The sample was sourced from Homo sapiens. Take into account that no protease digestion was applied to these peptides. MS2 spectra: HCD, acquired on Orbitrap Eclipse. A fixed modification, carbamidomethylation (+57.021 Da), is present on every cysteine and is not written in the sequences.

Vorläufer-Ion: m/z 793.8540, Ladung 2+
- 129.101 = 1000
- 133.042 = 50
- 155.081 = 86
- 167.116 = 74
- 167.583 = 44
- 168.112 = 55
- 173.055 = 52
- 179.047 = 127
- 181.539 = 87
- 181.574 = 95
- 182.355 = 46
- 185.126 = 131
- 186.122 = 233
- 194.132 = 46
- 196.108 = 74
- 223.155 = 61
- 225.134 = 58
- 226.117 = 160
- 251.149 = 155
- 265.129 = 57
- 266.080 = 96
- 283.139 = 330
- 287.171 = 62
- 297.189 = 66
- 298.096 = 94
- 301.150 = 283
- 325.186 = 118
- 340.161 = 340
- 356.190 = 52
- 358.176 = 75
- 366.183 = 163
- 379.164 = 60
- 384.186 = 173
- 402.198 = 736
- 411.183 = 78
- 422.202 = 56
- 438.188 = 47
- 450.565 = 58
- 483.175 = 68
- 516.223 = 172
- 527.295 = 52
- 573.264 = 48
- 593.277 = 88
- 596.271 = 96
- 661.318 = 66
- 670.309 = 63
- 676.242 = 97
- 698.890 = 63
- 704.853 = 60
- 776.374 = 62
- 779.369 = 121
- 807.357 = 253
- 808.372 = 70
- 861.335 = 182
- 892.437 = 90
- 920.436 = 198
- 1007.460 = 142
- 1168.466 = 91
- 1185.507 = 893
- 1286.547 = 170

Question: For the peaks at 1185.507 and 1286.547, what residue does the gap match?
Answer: The gap is 101.040, which matches threonine (T), residue mass 101.048.

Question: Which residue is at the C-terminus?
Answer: Cysteine, i.e. C.

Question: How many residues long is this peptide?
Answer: The peptide has 15 residues.

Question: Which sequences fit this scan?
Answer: DGKTPGAVNACHLSC, 0.99

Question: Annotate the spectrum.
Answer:
133.042: imm(C(cam))
155.081: internal PG
173.055: b2
179.047: y1
186.122: internal GK
223.155: internal HL-CO
226.117: internal PGA
251.149: internal HL
266.080: y2
283.139: b3-H2O
287.171: internal GKT
298.096: internal CH
301.150: b3
325.186: internal PGAV
356.190: internal AVNA
379.164: y3
384.186: b4-H2O
402.198: b4
411.183: internal CHL
483.175: internal NACH
516.223: y4
596.271: b12-NH3(2+)
661.318: b13(2+)
676.242: y5
861.335: y7
1168.466: y11-NH3
1185.507: y11
1286.547: y12

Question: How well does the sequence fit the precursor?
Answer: Error -2.7 ppm vs. calculated m/z 793.8561.

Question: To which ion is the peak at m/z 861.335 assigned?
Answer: That peak, m/z 861.335, is y7: the last 7 residues (NACHLSC), charge 1+.